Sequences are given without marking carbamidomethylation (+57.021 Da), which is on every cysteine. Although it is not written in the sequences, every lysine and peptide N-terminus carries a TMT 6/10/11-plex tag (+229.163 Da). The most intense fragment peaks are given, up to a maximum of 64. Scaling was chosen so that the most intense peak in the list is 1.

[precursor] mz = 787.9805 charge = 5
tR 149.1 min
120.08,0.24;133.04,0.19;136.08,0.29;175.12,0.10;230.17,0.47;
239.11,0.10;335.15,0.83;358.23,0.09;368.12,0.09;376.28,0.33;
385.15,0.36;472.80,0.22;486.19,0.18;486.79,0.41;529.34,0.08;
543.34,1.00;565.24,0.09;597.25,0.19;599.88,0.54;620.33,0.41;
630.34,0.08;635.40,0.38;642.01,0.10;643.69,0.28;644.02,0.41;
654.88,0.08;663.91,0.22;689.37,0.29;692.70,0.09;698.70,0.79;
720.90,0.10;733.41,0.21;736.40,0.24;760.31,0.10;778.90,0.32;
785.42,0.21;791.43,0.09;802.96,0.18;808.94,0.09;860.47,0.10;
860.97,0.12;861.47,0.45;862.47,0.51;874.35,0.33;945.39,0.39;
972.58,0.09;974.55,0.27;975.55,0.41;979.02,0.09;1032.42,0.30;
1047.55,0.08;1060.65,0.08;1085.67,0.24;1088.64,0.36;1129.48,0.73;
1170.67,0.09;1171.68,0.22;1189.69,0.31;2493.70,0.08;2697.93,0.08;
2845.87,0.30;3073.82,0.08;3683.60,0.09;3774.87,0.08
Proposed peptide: RPYGVGLLIAGYDDM(ox)GPHIFQTCPSANYFDCR
Match confidence: fairly confident
Mods: oxidation on M15; Precursor error: +5.8 ppm; Share of listed intensity explained: 46%; Backbone bonds with an ion: 15 of 31; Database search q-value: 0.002; Source protein: Proteasome subunit alpha type-1 (PSMA1, P25786); Species: Homo sapiens; Precursor neutral mass: 3934.866 Da; Order not shown by the fragments: R1-L7, Y12-D13, M15-C23, F29-D30
Fragment matches:
120.08,0.24 <imm F>;133.04,0.19 <imm C(cam)>;136.08,0.29 <imm Y>;175.12,0.10 <y1>;230.17,0.47 <cleaved tag>;
239.11,0.10 <?>;335.15,0.83 <y2>;358.23,0.09 <?>;368.12,0.09 <?>;376.28,0.33 <?>;
385.15,0.36 <?>;472.80,0.22 <?>;486.19,0.18 <?>;486.79,0.41 <b7++>;529.34,0.08 <?>;
543.34,1.00 <b8++>;565.24,0.09 <y9++>;597.25,0.19 <y4>;599.88,0.54 <b9++>;620.33,0.41 <?>;
630.34,0.08 <?>;635.40,0.38 <b10++>;642.01,0.10 <?>;643.69,0.28 <?>;644.02,0.41 <?>;
654.88,0.08 <?>;663.91,0.22 <b11++>;689.37,0.29 <?>;692.70,0.09 <?>;698.70,0.79 <?>;
720.90,0.10 <?>;733.41,0.21 <?>;736.40,0.24 <?>;760.31,0.10 <y5>;778.90,0.32 <?>;
785.42,0.21 <?>;791.43,0.09 <?>;802.96,0.18 <b13++>;808.94,0.09 <?>;860.47,0.10 <b14++>;
860.97,0.12 <b14++ iso1>;861.47,0.45 <?>;862.47,0.51 <?>;874.35,0.33 <y6>;945.39,0.39 <y7>;
972.58,0.09 <b7>;974.55,0.27 <?>;975.55,0.41 <?>;979.02,0.09 <?>;1032.42,0.30 <y8>;
1047.55,0.08 <?>;1060.65,0.08 <?>;1085.67,0.24 <b8>;1088.64,0.36 <?>;1129.48,0.73 <y9>;
1170.67,0.09 <?>;1171.68,0.22 <?>;1189.69,0.31 <?>;2493.70,0.08 <?>;2697.93,0.08 <?>;
2845.87,0.30 <?>;3073.82,0.08 <?>;3683.60,0.09 <?>;3774.87,0.08 <?>

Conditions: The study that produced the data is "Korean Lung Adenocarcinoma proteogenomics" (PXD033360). Sample species: Homo sapiens. Recorded for this sample: material: lung tissue; clinical group: never-smoker lung adenocarcinoma without EGFR or ALK alteration; extract: tryptic peptides, high-pH reversed-phase fraction, global proteome; fraction: 12. Protease for the digest: trypsin. Recorded with HCD fragmentation (instrument: Q Exactive).